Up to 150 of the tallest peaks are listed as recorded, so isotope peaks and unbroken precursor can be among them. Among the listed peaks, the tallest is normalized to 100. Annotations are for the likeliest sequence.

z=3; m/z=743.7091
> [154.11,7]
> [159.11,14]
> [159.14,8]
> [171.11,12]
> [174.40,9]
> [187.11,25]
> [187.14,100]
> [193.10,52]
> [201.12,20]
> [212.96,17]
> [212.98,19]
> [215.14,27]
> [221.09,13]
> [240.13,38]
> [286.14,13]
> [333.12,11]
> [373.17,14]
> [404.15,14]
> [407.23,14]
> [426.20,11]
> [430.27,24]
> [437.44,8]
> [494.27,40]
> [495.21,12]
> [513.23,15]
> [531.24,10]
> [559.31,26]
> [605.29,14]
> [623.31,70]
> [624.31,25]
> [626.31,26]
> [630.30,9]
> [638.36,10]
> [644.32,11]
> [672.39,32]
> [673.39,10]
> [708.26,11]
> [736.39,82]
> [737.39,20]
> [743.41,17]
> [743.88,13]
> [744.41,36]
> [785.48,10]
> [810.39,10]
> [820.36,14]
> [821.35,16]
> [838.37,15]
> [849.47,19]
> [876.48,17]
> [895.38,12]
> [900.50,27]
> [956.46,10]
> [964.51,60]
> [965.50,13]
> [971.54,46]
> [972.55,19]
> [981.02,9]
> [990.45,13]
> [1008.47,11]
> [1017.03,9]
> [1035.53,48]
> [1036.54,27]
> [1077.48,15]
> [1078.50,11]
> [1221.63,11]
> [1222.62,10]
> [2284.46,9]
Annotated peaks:
407.23: y3
494.27: y4
623.31: y5
736.39: y6
849.47: y7
964.51: y8
1035.53: y9
1221.63: y11
221.09: b2
838.37: b7
895.38: b8
1008.47: b9
430.27: y4-CH4SO
559.31: y5-CH4SO
605.29: y5-H2O
672.39: y6-CH4SO
785.48: y7-CH4SO
900.50: y8-CH4SO
971.54: y9-CH4SO
708.26: b6-NH3
820.36: b7-H2O
821.35: b7-NH3
990.45: b9-H2O
1077.48: b10-H2O
1078.50: b10-NH3
193.10: a2
159.11: internal-SV-CO
171.11: internal-IG
187.11: internal-SV
201.12: internal-LS
286.14: internal-VAD
333.12: internal-NW[+31.9898]
373.17: internal-SVAD
404.15: internal-NW[+31.9898]A
673.39: y6-CH4SO M+1
737.39: y6 M+1
972.55: y9-CH4SO M+1
1036.54: y9 M+1
Peptide candidates:
- GYTNW[+31.9898]AIGLSVADLIESM[+15.9949]LK (strong)
Modified residues: dioxidation on W5 and oxidation on M18; Elemental formula: C99H157N23O33S; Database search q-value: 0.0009; Neutral mass: 2228.105 Da

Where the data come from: Species: Bos taurus. Conditions of this sample: strain: German Holstein; material: kidney cortex and medulla; medium: total mixed ration, 15% crude protein. Digested with trypsin. The instrument in this experiment was Q Exactive HF.